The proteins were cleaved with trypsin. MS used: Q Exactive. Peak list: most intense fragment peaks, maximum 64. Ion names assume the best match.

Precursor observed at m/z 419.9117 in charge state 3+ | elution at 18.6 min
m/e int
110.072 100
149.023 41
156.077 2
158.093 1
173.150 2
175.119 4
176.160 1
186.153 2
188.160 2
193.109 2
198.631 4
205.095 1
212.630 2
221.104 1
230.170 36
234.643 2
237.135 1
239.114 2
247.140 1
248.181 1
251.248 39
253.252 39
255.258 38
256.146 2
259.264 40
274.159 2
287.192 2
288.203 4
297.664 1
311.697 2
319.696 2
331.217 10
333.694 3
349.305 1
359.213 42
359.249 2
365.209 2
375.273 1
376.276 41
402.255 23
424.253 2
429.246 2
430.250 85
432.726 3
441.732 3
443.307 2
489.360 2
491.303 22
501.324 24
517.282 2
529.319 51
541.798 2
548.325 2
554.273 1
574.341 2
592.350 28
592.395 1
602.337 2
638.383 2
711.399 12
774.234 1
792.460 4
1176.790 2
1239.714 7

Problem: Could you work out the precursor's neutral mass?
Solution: Neutral mass = 3 × (m/z − 1.00728) = 1256.713 Da.

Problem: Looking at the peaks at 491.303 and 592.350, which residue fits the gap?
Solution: That is a gap of 101.047, so it matches threonine (T) (residue mass 101.048).

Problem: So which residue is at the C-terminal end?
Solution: K = lysine.

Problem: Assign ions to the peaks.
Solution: 376.28 (y1 +K[+229.1629]), 491.30 (y2 +D), 592.35 (y3 +T), 365.21 (y4^2+ +H), 359.21 (b1 +[+229.1629]-E), 430.25 (b2 +A), 529.32 (b3 +V), 333.69 (b4^2+ +H), 441.73 (b6^2+ +TD), 359.25 (y1-NH3), 574.34 (y3-H2O), 711.40 (y4-H2O), 432.73 (b6-H2O^2+), 331.22 (a1), 402.26 (a2), 501.32 (a3), 221.10 (HT-H2O internal), 237.14 (VH internal), 239.11 (HT internal), 110.07 (imm H), 230.17 (whole tag)

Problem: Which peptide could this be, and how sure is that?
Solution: [+229.1629]-EAVHTDK[+229.1629] (prob. 0.99)

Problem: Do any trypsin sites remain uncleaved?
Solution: It has none.

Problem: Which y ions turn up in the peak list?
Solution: y1, y2, y3 and y4.